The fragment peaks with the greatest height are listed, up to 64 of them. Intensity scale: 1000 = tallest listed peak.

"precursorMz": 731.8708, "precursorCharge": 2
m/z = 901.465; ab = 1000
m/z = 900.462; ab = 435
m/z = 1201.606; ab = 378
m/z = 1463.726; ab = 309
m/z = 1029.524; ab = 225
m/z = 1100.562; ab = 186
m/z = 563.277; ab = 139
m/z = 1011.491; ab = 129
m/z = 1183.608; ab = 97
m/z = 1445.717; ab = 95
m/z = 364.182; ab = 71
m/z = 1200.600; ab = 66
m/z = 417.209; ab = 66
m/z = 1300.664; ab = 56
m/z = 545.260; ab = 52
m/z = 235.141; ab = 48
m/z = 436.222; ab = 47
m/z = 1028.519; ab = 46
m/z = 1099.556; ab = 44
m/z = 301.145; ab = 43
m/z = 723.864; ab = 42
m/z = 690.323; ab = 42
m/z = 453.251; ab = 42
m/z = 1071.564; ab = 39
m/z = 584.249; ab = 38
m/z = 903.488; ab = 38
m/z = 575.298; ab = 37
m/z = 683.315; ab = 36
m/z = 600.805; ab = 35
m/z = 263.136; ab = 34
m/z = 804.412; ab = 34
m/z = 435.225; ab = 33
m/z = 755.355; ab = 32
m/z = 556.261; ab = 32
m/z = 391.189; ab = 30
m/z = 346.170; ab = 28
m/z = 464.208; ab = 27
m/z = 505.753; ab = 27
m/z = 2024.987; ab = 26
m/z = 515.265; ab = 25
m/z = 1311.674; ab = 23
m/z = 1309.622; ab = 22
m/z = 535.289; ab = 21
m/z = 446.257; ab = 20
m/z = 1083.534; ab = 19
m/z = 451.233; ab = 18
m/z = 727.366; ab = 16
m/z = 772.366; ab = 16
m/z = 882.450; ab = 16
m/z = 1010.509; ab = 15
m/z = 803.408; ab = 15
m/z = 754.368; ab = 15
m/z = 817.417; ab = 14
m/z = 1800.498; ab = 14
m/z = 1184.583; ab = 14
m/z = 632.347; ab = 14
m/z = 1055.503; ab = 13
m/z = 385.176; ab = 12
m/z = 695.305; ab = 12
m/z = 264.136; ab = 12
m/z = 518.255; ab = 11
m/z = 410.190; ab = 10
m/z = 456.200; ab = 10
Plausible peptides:
1. YVTAQPLDEEVAK - confident, 99%
Modified residues: none; Theoretical neutral mass: 1461.7351 Da; Bond coverage: 8 of 12; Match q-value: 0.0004; Source protein: Elongation factor 2 (PDIGIT_LOCUS278, A0A9W4XJB9); Position in protein: 587-599; Organism: Periconia digitata; Cleavage: one end was not made by the enzyme; Order not shown by the fragments: Y1-V2, E10-K13
Peak labels:
m/z = 901.465; ab = 1000; annotation = unassigned
m/z = 900.462; ab = 435; annotation = y8
m/z = 1201.606; ab = 378; annotation = unassigned
m/z = 1463.726; ab = 309; annotation = unassigned
m/z = 1029.524; ab = 225; annotation = unassigned
m/z = 1100.562; ab = 186; annotation = unassigned
m/z = 563.277; ab = 139; annotation = b5
m/z = 1011.491; ab = 129; annotation = y9-NH3
m/z = 1183.608; ab = 97; annotation = unassigned
m/z = 1445.717; ab = 95; annotation = unassigned
m/z = 364.182; ab = 71; annotation = b3
m/z = 1200.600; ab = 66; annotation = y11
m/z = 417.209; ab = 66; annotation = b4-H2O
m/z = 1300.664; ab = 56; annotation = unassigned
m/z = 545.260; ab = 52; annotation = b5-H2O
m/z = 235.141; ab = 48; annotation = a2
m/z = 436.222; ab = 47; annotation = unassigned
m/z = 1028.519; ab = 46; annotation = y9
m/z = 1099.556; ab = 44; annotation = y10
m/z = 301.145; ab = 43; annotation = unassigned
m/z = 723.864; ab = 42; annotation = unassigned
m/z = 690.323; ab = 42; annotation = y6
m/z = 453.251; ab = 42; annotation = unassigned
m/z = 1071.564; ab = 39; annotation = unassigned
m/z = 584.249; ab = 38; annotation = internal-PLDEE
m/z = 903.488; ab = 38; annotation = unassigned
m/z = 575.298; ab = 37; annotation = y5
m/z = 683.315; ab = 36; annotation = internal-PLDEEV
m/z = 600.805; ab = 35; annotation = y11^2
m/z = 263.136; ab = 34; annotation = b2
m/z = 804.412; ab = 34; annotation = unassigned
m/z = 435.225; ab = 33; annotation = b4
m/z = 755.355; ab = 32; annotation = unassigned
m/z = 556.261; ab = 32; annotation = unassigned
m/z = 391.189; ab = 30; annotation = unassigned
m/z = 346.170; ab = 28; annotation = b3-H2O
m/z = 464.208; ab = 27; annotation = unassigned
m/z = 505.753; ab = 27; annotation = y9-H2O^2
m/z = 2024.987; ab = 26; annotation = unassigned
m/z = 515.265; ab = 25; annotation = unassigned
m/z = 1311.674; ab = 23; annotation = unassigned
m/z = 1309.622; ab = 22; annotation = unassigned
m/z = 535.289; ab = 21; annotation = unassigned
m/z = 446.257; ab = 20; annotation = y4
m/z = 1083.534; ab = 19; annotation = unassigned
m/z = 451.233; ab = 18; annotation = unassigned
m/z = 727.366; ab = 16; annotation = unassigned
m/z = 772.366; ab = 16; annotation = unassigned
m/z = 882.450; ab = 16; annotation = y8-H2O
m/z = 1010.509; ab = 15; annotation = y9-H2O
m/z = 803.408; ab = 15; annotation = y7
m/z = 754.368; ab = 15; annotation = unassigned
m/z = 817.417; ab = 14; annotation = unassigned
m/z = 1800.498; ab = 14; annotation = unassigned
m/z = 1184.583; ab = 14; annotation = unassigned
m/z = 632.347; ab = 14; annotation = unassigned
m/z = 1055.503; ab = 13; annotation = unassigned
m/z = 385.176; ab = 12; annotation = unassigned
m/z = 695.305; ab = 12; annotation = unassigned
m/z = 264.136; ab = 12; annotation = unassigned
m/z = 518.255; ab = 11; annotation = unassigned
m/z = 410.190; ab = 10; annotation = unassigned
m/z = 456.200; ab = 10; annotation = unassigned

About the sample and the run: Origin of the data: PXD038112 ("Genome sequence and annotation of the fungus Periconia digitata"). Origin (species): Periconia digitata. Experimental condition: strain: Y3 (CNCM I-4278); material: mycelium. Digestion: trypsin. Tandem mass spectra were obtained on timsTOF Pro.